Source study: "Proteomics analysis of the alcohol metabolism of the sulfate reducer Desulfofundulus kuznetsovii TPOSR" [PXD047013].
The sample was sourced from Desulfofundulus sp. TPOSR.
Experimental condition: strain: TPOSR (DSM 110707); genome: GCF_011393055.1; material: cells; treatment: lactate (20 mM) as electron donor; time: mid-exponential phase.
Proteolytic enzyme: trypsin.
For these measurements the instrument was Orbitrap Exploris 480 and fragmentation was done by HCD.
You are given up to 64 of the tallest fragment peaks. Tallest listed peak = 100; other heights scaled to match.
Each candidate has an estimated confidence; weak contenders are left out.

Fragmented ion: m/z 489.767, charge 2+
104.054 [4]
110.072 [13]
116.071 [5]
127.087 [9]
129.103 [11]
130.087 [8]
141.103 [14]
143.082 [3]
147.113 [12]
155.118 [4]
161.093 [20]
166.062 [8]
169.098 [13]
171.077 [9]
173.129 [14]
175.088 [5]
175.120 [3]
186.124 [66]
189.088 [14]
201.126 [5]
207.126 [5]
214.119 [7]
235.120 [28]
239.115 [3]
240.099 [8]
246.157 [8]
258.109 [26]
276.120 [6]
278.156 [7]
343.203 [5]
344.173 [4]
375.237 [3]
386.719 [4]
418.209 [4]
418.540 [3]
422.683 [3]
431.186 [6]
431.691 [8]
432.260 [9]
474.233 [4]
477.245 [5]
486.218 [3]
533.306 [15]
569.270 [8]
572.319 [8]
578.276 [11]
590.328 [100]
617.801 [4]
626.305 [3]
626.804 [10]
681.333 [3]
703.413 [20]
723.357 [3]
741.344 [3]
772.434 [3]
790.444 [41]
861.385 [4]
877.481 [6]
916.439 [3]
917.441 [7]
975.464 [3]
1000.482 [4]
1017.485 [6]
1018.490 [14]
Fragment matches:
375.237  y(3) +SRL
432.260  y(4) +G
533.306  y(5) +T
590.328  y(6) +G
703.413  y(7) +I
790.444  y(8) +S
877.481  y(9) +S
189.088  b(2) +TS
276.120  b(3) +S
572.319  y(6)-H2O
343.203  y(7)-H2O++
772.434  y(8)-H2O
386.719  y(8)-H2O++
171.077  b(2)-H2O
258.109  b(3)-H2O
161.093  a(2)
173.129  int(SI-CO)
201.126  int(SI)
First choice: TSSIGTGSRL 99%
PTMs: none; Explained intensity: 45%; Bond coverage: 7 of 9; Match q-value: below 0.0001; Protein match: Copper transport outer membrane protein, MctB (SAMN02745219_02225, A0A1M6I6Y3); Protein positions: 300-309; Stretches of unproven order: S8-L10